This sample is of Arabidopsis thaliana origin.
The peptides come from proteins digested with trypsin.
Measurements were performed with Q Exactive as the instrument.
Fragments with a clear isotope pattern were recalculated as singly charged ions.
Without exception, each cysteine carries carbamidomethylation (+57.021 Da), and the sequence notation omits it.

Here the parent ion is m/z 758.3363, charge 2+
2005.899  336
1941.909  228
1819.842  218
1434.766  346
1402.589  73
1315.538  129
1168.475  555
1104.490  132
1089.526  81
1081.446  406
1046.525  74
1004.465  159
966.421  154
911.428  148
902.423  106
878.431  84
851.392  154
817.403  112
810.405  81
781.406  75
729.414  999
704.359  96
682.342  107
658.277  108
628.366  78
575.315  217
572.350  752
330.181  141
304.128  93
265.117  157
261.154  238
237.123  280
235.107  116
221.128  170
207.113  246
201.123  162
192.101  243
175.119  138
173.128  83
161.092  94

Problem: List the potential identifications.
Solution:
* LSFSDDM(ox)ESNLNK [99%]

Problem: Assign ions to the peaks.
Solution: 173.128 (a2) | 201.123 (b2) | 261.154 (y2) | 330.181 (b3-H2O) | 575.315 (y5) | 658.277 (y11++) | 704.359 (y6) | 851.392 (y7) | 902.423 (y8-CH4SO) | 966.421 (y8) | 1081.446 (y9) | 1168.475 (y10) | 1315.538 (y11) | 1402.589 (y12)

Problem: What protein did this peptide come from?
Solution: Plastidial pyruvate kinase 1, chloroplastic (PKP1, Q9LIK0), residues 551 to 563 (not unique: other genes encoding it, 3).

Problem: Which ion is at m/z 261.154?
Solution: Identity of m/z 261.154: y2 - the last 2 residues (NK), charge 1+.

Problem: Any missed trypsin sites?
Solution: The peptide contains none.

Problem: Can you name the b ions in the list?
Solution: b2.